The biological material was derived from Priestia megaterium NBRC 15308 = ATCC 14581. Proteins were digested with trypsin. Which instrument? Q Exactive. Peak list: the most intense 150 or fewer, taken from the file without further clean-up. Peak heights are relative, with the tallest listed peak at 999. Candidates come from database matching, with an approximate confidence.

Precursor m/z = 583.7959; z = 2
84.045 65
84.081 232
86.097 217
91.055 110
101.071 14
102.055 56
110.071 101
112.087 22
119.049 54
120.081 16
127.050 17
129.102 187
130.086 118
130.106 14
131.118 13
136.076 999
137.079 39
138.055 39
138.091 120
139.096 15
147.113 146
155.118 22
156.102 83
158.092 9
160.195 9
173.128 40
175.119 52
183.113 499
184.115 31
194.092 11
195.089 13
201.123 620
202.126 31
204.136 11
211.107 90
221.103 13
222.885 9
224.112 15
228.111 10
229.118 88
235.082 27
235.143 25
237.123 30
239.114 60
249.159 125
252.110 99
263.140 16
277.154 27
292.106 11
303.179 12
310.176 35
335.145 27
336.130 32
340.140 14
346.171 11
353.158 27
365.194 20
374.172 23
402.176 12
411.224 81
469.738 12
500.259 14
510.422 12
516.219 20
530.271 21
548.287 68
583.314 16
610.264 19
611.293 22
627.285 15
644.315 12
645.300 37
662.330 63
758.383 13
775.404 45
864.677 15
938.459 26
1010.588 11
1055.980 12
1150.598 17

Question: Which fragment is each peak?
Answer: {"147.113": "y1", "310.176": "y2", "411.224": "y3", "548.287": "y4", "662.330": "y5", "775.404": "y6", "938.459": "y7", "469.738": "y7++", "229.118": "b2", "129.102": "y1-H2O", "130.086": "y1-NH3", "530.271": "y4-H2O", "644.315": "y5-H2O", "645.300": "y5-NH3", "758.383": "y6-NH3", "211.107": "b2-H2O", "374.172": "b3-H2O", "102.055": "a1", "201.123": "a2", "221.103": "HT-H2O internal", "224.112": "NH-CO internal", "235.143": "VY-CO internal", "239.114": "HT internal", "249.159": "YL-CO internal", "252.110": "NH internal", "263.140": "VY internal", "277.154": "YL internal", "335.145": "NHT-H2O internal", "353.158": "NHT internal", "365.194": "LNH internal", "402.176": "HTY internal", "516.219": "NHTY internal", "84.045": "imm. E-H2O", "84.081": "imm. K-NH3", "86.097": "imm. L/I", "110.071": "imm. H", "136.076": "imm. Y", "130.106": "y1-H2O isotope", "137.079": "imm. Y isotope", "202.126": "a2 isotope"}

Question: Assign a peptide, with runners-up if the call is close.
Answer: {"EVYLNHTYK": 0.99}

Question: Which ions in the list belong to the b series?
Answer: b2.

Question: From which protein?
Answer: Glycosyl transferases group 1 family protein (BG04_3406, A0A0B6AVE4), residues 491 to 499.